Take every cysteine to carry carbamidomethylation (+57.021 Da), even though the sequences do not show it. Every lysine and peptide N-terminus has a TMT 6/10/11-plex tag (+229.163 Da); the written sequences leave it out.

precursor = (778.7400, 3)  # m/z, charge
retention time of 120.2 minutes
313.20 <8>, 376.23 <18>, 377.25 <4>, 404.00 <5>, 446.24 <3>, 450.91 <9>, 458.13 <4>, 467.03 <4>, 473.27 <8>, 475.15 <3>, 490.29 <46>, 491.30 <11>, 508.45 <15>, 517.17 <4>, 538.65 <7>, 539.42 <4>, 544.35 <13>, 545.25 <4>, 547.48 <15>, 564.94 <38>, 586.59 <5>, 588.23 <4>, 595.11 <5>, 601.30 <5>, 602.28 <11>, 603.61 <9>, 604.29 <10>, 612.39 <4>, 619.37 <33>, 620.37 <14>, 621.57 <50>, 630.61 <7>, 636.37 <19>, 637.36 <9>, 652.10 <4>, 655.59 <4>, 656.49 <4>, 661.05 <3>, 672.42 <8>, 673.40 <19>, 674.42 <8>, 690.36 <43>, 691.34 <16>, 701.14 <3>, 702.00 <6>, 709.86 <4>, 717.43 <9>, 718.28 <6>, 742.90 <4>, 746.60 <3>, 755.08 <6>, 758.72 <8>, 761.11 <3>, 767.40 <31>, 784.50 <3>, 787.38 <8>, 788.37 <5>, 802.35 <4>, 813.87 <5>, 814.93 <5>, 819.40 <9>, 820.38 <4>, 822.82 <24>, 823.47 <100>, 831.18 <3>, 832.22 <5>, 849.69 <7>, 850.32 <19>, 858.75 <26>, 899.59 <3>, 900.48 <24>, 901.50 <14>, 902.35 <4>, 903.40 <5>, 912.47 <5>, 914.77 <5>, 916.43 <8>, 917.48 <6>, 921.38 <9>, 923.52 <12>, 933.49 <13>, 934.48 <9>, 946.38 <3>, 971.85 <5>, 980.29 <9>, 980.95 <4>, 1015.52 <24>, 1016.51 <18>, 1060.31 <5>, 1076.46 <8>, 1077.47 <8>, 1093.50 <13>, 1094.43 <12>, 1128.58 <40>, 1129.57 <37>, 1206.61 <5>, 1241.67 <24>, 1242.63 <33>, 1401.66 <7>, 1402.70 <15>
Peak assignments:
y(1): 376.23
y(2): 490.29
y(3): 619.37
y(4): 690.36
y(5): 819.40
y(6): 933.49
y(7): 1093.50
y(7)++: 547.48
y(8): 1206.61
y(8)++: 604.29
b(3): 544.35
b(4): 673.40
b(5): 787.38
b(6): 900.48
b(6)++: 450.91
b(7): 1015.52
b(7)++: 508.45
b(8): 1128.58
b(8)++: 564.94
b(9): 1241.67
b(9)++: 621.57
b(10): 1401.66
b(13)++: 858.75
b(15)++: 980.29
y(2)-NH3: 473.27
y(3)-H2O: 601.30
y(3)-NH3: 602.28
y(4)-H2O: 672.42
y(5)-NH3: 802.35
y(6)-NH3: 916.43
y(7)-NH3: 1076.46
y(1) isotope: 377.25
y(2) isotope: 491.30
b(3) isotope: 545.25
y(3) isotope: 620.37
b(4) isotope: 674.42
y(4) isotope: 691.34
b(5) isotope: 788.37
y(5) isotope: 820.38
b(6) isotope: 901.50
y(6)-NH3 isotope: 917.48
y(6) isotope: 934.48
b(7) isotope: 1016.51
y(7) isotope: 1094.43
Potential peptides:
1. NTVENIDILCNEAENK: 99%
Modified residues: only the fixed ones
Chemical formula: C92[13C]8H166N24[15N]2O35S
Theoretical neutral mass: 2333.1939 Da
Mass error: +1.8 ppm
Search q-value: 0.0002
Species: Homo sapiens
Measured neutral mass: 2333.198 Da
Order not shown by the fragments: N1-V3

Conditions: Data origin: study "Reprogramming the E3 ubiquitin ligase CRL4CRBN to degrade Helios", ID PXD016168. Derived from Homo sapiens. Enzyme used for proteolysis: trypsin. Which instrument and fragmentation? Orbitrap Fusion Lumos and CID. MS2 resolution: low (0.5 m/z tolerance).